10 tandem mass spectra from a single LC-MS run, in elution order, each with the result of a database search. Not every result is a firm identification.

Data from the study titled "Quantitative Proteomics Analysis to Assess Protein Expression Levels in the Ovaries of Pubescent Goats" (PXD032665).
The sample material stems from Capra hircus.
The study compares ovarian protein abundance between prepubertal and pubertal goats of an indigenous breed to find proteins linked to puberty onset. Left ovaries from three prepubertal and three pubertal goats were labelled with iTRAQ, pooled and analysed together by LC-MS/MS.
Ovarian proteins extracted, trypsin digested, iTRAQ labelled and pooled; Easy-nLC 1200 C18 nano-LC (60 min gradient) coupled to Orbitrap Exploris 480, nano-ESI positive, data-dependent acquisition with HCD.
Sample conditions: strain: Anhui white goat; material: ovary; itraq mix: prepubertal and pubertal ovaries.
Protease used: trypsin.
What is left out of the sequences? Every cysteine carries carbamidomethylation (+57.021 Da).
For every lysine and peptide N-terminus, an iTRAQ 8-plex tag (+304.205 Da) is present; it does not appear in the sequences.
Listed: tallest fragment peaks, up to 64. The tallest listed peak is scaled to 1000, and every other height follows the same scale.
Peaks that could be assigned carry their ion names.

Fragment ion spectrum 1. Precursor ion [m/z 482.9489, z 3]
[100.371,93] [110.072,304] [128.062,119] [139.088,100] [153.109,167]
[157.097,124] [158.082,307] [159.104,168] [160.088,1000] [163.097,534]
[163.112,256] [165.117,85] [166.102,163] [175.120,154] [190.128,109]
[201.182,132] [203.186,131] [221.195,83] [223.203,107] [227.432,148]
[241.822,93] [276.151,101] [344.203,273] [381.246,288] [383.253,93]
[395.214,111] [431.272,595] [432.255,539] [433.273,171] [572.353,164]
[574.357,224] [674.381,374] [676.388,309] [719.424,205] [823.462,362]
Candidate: unassigned
Neutral mass: 1445.825 Da

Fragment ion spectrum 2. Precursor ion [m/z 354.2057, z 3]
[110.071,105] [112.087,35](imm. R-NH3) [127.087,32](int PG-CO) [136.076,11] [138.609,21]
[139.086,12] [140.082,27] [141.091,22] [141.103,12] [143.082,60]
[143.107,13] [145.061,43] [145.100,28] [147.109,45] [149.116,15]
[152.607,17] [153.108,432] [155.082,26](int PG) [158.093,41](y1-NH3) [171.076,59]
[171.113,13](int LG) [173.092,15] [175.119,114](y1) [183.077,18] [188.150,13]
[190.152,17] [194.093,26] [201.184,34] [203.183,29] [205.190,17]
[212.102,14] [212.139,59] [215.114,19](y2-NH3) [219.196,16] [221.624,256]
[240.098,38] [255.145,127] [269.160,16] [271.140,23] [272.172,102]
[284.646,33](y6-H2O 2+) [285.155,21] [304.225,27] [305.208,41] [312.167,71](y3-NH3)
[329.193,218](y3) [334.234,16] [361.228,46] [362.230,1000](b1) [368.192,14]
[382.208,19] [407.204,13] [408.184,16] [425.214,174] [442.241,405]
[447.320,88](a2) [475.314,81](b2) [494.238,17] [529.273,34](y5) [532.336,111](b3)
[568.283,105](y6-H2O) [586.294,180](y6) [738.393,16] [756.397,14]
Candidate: GLGEAPGR
Confidence: 0.60
Other possibilities: something else (confidence 0.40)
Neutral mass: 1059.595 Da

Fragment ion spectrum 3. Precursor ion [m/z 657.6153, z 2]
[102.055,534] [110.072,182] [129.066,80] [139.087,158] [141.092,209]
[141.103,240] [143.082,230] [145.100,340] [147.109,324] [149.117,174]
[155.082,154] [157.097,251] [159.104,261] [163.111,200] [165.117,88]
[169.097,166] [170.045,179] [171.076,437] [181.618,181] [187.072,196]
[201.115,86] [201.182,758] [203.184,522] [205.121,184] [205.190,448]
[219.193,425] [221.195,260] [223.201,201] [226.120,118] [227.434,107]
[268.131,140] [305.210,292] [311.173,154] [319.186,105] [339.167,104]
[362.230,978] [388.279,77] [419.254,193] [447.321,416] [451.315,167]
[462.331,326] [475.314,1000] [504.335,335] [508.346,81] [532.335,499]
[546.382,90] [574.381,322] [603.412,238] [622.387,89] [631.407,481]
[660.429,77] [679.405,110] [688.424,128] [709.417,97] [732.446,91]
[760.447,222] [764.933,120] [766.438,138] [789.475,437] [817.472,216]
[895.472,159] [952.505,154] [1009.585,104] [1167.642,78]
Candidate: not identified
Neutral mass: 1313.216 Da

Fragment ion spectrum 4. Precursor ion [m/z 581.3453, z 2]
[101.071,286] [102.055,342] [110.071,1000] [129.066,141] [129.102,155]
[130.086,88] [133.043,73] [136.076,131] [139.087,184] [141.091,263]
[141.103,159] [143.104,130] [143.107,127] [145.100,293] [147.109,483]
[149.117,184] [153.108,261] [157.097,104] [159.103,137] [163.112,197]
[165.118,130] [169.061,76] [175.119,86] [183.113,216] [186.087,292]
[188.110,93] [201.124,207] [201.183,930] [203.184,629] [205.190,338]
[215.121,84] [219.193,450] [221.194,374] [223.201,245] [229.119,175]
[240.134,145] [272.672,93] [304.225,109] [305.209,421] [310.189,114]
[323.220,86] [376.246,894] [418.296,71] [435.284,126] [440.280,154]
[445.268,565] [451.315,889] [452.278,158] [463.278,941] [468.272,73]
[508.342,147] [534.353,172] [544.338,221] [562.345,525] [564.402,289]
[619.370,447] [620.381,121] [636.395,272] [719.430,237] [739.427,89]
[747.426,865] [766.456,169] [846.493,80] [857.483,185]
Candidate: unassigned
Neutral mass: 1160.676 Da

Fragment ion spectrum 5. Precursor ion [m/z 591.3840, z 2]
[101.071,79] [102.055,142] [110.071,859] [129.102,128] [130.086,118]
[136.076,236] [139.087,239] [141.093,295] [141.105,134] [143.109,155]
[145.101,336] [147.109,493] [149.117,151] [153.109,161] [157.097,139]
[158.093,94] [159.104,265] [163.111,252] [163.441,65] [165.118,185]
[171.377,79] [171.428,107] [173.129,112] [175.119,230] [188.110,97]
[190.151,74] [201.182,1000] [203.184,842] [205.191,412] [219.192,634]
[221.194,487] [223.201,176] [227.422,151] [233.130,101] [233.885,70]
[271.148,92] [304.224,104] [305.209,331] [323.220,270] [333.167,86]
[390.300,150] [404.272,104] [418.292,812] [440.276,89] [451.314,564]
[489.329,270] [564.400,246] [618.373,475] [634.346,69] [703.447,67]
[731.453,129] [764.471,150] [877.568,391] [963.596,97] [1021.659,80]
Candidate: no peptide assigned
Neutral mass: 1180.753 Da

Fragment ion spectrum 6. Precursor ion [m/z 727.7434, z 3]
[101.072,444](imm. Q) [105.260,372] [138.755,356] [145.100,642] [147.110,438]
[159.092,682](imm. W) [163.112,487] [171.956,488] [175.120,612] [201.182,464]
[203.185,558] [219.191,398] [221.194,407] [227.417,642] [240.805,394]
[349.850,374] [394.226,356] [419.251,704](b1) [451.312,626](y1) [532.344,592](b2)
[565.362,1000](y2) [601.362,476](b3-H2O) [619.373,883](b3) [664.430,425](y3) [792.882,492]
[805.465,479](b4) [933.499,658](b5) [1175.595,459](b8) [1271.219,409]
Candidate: NLSWQQGGVAATVNK
Confidence: 0.99
Other possibilities: none close
Elemental formula: C82[13C]14H157N27[15N]2O28; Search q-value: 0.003; Neutral mass: 2180.208 Da; Order taken from the database: Q6-G8, V9-T12

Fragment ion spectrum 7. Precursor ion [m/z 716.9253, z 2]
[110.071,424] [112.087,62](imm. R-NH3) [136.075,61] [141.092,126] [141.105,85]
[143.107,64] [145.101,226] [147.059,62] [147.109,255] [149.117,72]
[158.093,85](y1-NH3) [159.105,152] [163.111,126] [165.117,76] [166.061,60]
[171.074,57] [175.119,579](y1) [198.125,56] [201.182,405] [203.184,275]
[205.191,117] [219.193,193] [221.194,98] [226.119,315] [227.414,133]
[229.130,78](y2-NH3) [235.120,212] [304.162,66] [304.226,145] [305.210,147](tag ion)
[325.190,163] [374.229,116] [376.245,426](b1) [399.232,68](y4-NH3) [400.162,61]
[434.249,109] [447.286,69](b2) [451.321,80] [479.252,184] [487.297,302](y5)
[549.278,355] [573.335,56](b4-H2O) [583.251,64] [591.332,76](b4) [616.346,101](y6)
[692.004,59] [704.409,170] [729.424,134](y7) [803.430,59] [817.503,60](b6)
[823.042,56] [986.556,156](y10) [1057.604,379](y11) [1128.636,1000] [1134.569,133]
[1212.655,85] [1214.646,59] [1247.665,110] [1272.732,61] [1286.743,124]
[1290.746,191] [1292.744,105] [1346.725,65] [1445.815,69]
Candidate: AAGSLLEAGLAR
Confidence: 0.90
Other possibilities: none close
Elemental formula: C55[13C]7H109N18[15N]O19; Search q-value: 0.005; Neutral mass: 1431.836 Da; Order taken from the database: G3-S4, A8-A11

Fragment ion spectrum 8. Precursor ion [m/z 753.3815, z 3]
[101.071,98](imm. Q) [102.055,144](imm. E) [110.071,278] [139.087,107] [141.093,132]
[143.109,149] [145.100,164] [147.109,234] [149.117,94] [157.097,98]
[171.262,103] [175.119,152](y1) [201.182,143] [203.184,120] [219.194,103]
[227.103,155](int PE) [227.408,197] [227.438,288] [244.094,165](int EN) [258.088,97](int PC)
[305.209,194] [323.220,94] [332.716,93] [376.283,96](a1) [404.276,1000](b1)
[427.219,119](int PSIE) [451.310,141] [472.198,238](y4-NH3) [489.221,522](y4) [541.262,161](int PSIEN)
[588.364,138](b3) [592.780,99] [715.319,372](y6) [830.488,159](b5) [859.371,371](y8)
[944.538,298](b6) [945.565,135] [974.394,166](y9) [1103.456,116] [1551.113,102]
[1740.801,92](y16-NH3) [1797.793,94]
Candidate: VPSIENVLQDGSPEPCGR
Confidence: 0.99
Other possibilities: none close
Elemental formula: C88[13C]7H156N27[15N]O33S; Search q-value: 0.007; Neutral mass: 2257.123 Da; Order taken from the database: P2-S3, I4-E5, V7-Q9, G11-S12, P13-E14, P15-G17

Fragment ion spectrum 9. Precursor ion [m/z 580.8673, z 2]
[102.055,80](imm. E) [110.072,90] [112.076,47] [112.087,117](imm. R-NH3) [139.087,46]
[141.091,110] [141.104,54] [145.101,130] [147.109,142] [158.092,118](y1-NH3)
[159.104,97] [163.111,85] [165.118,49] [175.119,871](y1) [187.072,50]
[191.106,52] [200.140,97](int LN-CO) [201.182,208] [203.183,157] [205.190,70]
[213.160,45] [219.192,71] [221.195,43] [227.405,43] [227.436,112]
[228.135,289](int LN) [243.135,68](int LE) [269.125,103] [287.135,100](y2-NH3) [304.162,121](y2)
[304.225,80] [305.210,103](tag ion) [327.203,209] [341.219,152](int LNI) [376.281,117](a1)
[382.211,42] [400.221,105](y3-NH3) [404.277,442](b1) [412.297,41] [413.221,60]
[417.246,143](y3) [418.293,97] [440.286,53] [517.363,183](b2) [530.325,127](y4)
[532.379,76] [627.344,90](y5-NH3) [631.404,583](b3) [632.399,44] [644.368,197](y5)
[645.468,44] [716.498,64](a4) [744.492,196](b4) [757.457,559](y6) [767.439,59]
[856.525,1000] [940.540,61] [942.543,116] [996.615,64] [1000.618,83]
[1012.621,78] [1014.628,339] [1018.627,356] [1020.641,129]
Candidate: VLNILER
Confidence: 0.90
Other possibilities: none close
Elemental formula: C45[13C]7H93N14[15N]O14; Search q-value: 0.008; Neutral mass: 1159.720 Da; Order taken from the database: none

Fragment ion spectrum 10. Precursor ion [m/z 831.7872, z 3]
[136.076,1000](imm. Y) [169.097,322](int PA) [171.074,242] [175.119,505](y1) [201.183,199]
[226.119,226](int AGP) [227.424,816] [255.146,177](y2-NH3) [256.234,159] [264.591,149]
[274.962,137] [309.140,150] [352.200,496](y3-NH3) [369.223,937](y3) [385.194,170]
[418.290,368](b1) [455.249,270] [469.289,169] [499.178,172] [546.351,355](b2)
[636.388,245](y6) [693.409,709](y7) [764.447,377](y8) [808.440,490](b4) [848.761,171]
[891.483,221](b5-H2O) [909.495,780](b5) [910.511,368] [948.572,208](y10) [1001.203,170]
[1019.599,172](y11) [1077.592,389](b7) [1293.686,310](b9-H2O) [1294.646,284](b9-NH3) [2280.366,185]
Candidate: LQFDTPAFSYAALAGPAVPPR
Confidence: 0.99
Other possibilities: none close
Elemental formula: C110[13C]7H177N28[15N]O31; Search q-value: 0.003; Neutral mass: 2492.340 Da; Order taken from the database: F3-D4, P6-A7, F8-Y10, A12-L13, P16-V18